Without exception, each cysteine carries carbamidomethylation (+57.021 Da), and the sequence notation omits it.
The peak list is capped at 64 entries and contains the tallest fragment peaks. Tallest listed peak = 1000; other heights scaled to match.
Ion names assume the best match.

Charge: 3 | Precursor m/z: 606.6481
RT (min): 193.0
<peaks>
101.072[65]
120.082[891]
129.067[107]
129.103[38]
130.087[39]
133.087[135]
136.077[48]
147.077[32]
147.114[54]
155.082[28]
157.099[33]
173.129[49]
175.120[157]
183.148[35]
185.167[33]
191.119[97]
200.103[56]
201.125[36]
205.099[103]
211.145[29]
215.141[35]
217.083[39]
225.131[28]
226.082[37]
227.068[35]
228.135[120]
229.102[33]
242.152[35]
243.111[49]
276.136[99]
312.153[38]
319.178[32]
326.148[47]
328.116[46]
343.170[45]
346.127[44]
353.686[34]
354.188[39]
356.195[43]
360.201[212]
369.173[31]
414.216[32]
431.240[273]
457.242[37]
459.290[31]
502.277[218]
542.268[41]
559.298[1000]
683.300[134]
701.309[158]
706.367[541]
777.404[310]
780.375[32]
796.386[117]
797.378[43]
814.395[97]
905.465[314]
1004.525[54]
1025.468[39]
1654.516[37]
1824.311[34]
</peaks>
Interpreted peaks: 101.07 is Imm-Q, 120.08 is Imm-F, 129.07 is int. GA, 129.10 is int. VG-CO, 157.10 is int. VG, 175.12 is y1, 200.10 is int. GAA, 205.10 is int. FG, 215.14 is int. TL, 217.08 is a2, 227.07 is b2-H2O, 228.14 is int. LN, 242.15 is int. QL, 243.11 is int. NQ, 276.14 is int. AFG, 328.12 is b3-H2O, 343.17 is y3-NH3, 346.13 is b3, 353.69 is y7^2, 356.20 is int. LNQ, 360.20 is y3, 414.22 is y4-NH3, 431.24 is y4, 457.24 is int. TLNQ, 502.28 is y5, 542.27 is y6-NH3, 559.30 is y6, 683.30 is b6-H2O, 701.31 is b6, 706.37 is y7, 777.40 is y8, 796.39 is b7-H2O, 797.38 is b7-NH3, 814.40 is b7, 905.47 is y10, 1004.53 is y11
Interpretation: EN[+0.9840]TLNQLVGAAFGAAGQR - 95%
PTMs: deamidation on N2 | Elemental formula: C77H124N24O27 | Monoisotopic mass: 1816.9068 Da | Mass error: +8.6 ppm | Bond coverage: 11 of 17 | From protein: Methylmalonate-semialdehyde/malonate-semialdehyde dehydrogenase [acylating], mitochondrial (ALDH6A1, Q02252) | Position in protein: 299-316 | Order not fixed by the main ion series: E1-T3, L4-Q6, G9-A10, G16-Q17

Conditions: The specimen is from Homo sapiens. Recorded for this sample: method: Q Exactive, LC-MS/MS. Protein cleavage by trypsin. The experiment used HCD for fragmentation.